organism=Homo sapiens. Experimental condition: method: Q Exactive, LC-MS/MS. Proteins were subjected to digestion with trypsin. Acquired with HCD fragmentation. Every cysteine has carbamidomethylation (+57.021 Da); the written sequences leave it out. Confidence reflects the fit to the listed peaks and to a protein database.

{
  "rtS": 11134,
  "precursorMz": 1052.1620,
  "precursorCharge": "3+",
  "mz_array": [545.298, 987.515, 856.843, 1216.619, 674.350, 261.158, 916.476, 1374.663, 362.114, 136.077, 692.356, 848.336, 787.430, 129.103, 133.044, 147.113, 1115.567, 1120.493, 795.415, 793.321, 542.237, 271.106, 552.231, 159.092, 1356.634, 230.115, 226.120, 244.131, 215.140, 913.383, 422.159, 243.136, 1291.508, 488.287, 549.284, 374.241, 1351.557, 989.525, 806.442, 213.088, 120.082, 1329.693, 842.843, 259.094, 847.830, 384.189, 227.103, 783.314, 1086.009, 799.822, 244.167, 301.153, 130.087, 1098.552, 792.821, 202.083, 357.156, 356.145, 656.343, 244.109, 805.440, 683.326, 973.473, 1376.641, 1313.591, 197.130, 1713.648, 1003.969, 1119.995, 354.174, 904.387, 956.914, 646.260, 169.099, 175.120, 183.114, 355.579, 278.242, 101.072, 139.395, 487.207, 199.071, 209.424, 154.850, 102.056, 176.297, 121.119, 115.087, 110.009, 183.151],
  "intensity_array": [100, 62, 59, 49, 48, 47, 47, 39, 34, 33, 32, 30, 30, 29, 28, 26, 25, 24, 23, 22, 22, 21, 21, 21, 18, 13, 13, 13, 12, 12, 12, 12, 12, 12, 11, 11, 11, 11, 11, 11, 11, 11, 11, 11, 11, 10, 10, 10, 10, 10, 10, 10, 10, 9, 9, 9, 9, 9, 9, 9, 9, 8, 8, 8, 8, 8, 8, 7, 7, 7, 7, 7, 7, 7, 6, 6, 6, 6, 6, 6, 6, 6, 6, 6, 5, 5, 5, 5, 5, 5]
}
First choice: NSCISEEERDAYEELLTQAEIQ[Deamidated]GNINK [almost certain]
Modifications: deamidation on Q22; Matched intensity: 61%; Backbone bonds with an ion: 16 of 26; From protein: Ras GTPase-activating-like protein IQGAP2 (IQGAP2, Q13576); Position in protein: 274-300; Taxon: Homo sapiens; Observed mass: 3153.464 Da; Order taken from the database: N1-S2, I4-A11, Y12-E14
Peak labels:
m/z 147.113: y1
m/z 261.158: y2
m/z 374.241: y3
m/z 488.287: y4
m/z 545.298: y5
m/z 674.350: y6
m/z 787.430: y7
m/z 916.476: y8
m/z 987.515: y9
m/z 1115.567: y10
m/z 1216.619: y11
m/z 1329.693: y12
m/z 202.083: b2
m/z 362.114: b3
m/z 1291.508: b11
m/z 646.260: b11²⁺
m/z 856.843: b14²⁺
m/z 913.383: b15²⁺
m/z 1119.995: b19²⁺
m/z 129.103: y1-H2O
m/z 130.087: y1-NH3
m/z 244.131: y2-NH3
m/z 1098.552: y10-NH3
m/z 549.284: y10-H2O²⁺
m/z 656.343: y12-H2O²⁺
m/z 783.314: b13-H2O²⁺
m/z 847.830: b14-H2O²⁺
m/z 848.336: b14-NH3²⁺
m/z 904.387: b15-H2O²⁺
m/z 197.130: internal LT-H2O
m/z 215.140: internal LT
m/z 230.115: internal TQ
m/z 243.136: internal EL
m/z 259.094: internal EE
m/z 301.153: internal TQA
m/z 422.159: internal YEE
m/z 101.072: immonium Q
m/z 102.056: immonium E
m/z 133.044: immonium C(cam)
m/z 136.077: immonium Y